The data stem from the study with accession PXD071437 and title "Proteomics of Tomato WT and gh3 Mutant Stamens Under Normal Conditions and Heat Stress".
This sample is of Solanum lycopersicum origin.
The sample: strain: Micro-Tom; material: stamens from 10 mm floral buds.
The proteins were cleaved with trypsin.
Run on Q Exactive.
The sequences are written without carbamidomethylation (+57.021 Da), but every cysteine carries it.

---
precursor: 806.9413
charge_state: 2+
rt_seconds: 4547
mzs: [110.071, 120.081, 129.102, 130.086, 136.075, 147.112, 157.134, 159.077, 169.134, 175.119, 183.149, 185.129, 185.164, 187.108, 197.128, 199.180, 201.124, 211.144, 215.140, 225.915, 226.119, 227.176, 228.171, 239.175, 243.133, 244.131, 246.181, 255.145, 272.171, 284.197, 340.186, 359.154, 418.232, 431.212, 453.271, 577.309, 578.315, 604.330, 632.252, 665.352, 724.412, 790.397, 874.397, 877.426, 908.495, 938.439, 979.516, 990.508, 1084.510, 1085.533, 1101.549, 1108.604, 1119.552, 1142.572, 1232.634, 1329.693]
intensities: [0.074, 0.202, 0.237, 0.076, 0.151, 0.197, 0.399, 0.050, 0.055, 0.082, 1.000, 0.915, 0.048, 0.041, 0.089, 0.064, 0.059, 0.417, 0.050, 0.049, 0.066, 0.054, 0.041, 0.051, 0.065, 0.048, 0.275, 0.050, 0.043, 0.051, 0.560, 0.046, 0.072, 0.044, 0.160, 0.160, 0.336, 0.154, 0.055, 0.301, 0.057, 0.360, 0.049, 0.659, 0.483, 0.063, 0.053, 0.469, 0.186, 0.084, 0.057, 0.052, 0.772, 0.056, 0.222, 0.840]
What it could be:
* ALVPIEISGESVGDVK (0.99)
Modified residues: none; Precursor error: -2.4 ppm; Cleavages seen: 11 of 15; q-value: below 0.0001; Taxon: Solanum lycopersicum; Precursor neutral mass: 1611.868 Da; Order not fixed by the main ion series: A1-L2, G9-E10, S11-V12, G13-D14
Assignments:
129.102 y1-H2O
130.086 y1-NH3
147.112 y1
157.134 a2
169.134 int VP-CO
183.149 int PI-CO
185.129 b2
187.108 int SV
197.128 int VP
201.124 int IS
211.144 int PI
215.140 int IE-CO
226.119 int SVG-H2O
228.171 y2-H2O
243.133 int IE
244.131 int SVG
246.181 y2
284.197 b3
340.186 int PIE
359.154 int SVGD
418.232 y4
453.271 int PIEI
604.330 y6
665.352 y13++
790.397 y8
877.426 y9
990.508 y10
1101.549 y11-H2O
1119.552 y11
1232.634 y12
1329.693 y13